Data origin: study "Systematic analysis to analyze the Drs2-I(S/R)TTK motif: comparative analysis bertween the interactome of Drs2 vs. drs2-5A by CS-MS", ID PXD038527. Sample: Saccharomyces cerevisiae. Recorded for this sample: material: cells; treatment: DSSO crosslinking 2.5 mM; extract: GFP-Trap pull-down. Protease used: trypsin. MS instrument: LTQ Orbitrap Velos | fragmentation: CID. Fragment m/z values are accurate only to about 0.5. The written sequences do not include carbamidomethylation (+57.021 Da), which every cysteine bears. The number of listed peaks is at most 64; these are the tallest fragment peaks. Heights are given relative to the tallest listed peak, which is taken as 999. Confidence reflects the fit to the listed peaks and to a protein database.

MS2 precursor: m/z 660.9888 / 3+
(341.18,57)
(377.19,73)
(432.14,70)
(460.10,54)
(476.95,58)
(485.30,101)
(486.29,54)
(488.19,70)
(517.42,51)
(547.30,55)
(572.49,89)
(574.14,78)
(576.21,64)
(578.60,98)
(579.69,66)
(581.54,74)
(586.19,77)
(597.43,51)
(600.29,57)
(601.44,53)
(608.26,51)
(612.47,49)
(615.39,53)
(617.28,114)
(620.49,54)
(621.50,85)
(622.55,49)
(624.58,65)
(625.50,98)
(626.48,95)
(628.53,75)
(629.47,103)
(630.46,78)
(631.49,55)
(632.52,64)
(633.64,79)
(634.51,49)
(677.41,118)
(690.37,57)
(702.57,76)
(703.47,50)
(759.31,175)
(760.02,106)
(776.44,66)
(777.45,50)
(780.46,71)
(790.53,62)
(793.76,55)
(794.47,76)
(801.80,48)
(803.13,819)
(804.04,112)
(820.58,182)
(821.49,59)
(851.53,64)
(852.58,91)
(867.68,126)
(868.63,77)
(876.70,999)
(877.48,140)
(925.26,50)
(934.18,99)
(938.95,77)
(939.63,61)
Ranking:
  NDFSNELQDKLTVNESK	99%
Theoretical neutral mass: 1979.9436 Da; Explained intensity: 42%; Cleavages seen: 7 of 16; From protein: Protein MUK1 (MUK1, Q02866); Position in protein: 411-427; Organism: Saccharomyces cerevisiae; Order taken from the database: S4-N5, E6-L7, Q8-K10, T12-K17
Peak identities:
677.41 y6
790.53 y7
803.13 y14^2+
876.70 y15^2+
934.18 y16^2+
377.19 b3
578.60 b5
820.58 b7
572.49 y10-H2O^2+
867.68 y15-H2O^2+
821.49 b7 isotope